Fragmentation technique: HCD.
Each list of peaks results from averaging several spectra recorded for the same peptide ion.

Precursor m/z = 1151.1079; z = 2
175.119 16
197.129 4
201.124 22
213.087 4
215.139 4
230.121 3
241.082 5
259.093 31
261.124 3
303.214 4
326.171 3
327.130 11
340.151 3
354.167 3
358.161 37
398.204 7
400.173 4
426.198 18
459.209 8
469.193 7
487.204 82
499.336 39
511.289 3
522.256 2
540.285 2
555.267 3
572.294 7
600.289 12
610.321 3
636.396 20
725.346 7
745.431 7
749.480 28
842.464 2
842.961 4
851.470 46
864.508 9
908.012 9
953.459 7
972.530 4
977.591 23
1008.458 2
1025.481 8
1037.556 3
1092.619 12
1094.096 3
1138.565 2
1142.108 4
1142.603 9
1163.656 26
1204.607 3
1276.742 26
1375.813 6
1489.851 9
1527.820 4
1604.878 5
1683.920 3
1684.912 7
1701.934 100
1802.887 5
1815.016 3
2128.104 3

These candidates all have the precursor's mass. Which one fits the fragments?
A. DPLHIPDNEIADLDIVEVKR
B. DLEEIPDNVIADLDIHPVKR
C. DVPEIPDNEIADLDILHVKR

Choice B (DLEEIPDNVIADLDIHPVKR). A count of matched b and y ions gives 4 for A, 25 for B and 2 for C.

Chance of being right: 99%
Matched peaks: 175.12 y1+ | 197.13 internal-PV | 201.12 a2+ | 213.09 internal-PD | 241.08 internal-EE-H2O | 259.09 internal-EE | 303.21 y2+ | 326.17 internal-IPD | 327.13 internal-PDN | 340.15 b3-H2O+ | 358.16 b3+ | 426.20 internal-PDNV | 459.21 a4+ | 469.19 b4-H2O+ | 487.20 b4+ | 499.34 y4+ | 572.29 a5+ | 600.29 b5+ | 610.32 internal-PDNVIA | 636.40 y5+ | 745.43 y13++ | 749.48 y6+ | 842.46 y15-H2O++ | 842.96 y15-NH3++ | 851.47 y15++ | 864.51 y7+ | 908.01 y16++ | 972.53 y17++ | 977.59 y8+ | 1008.46 b9-NH3+ | 1025.48 b9+ | 1092.62 y9+ | 1138.57 b10+ | 1142.11 p-H2O++ | 1142.60 p-NH3++ | 1163.66 y10+ | 1276.74 y11+ | 1375.81 y12+ | 1489.85 y13+ | 1604.88 y14+ | 1683.92 y15-H2O+ | 1684.91 y15-NH3+ | 1701.93 y15+ | 1802.89 b16+ | 1815.02 y16+